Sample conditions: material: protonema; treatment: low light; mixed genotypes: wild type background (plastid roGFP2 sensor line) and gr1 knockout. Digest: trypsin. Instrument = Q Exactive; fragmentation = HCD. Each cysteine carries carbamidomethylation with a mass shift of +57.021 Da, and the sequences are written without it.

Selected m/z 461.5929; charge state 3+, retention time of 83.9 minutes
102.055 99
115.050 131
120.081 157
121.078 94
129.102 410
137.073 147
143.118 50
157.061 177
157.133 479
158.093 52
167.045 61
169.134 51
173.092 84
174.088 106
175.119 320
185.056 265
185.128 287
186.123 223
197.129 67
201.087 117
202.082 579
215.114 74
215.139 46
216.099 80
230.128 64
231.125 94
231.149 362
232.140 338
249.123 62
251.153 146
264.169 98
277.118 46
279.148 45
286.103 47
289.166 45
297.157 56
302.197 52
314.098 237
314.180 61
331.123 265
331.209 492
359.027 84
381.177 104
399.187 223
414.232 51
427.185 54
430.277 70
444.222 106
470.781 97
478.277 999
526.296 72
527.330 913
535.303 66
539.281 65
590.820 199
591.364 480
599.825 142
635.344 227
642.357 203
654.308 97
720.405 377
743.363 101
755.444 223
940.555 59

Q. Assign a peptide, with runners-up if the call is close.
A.
1. LAEEGKLDPVVGR 99%

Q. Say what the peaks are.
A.
102.06  imm. E
157.13  a2
158.09  y1-NH3
175.12  y1
185.13  b2
215.11  y2-NH3
232.14  y2
264.17  y5(2+)
314.18  y3-NH3
331.21  y3
414.23  int GKLD
430.28  y4
470.78  y9(2+)
526.30  y10-H2O(2+)
527.33  y5
535.30  y10(2+)
590.82  y11-H2O(2+)
599.83  y11(2+)
635.34  y12(2+)
642.36  y6
755.44  y7
940.56  y9
Likely co-fragmented peptide: SNELFVGR, 2+, precursor 461.24. Ions: b2 202.08, b3 331.12, y4 478.28, y5 591.36, y6 720.41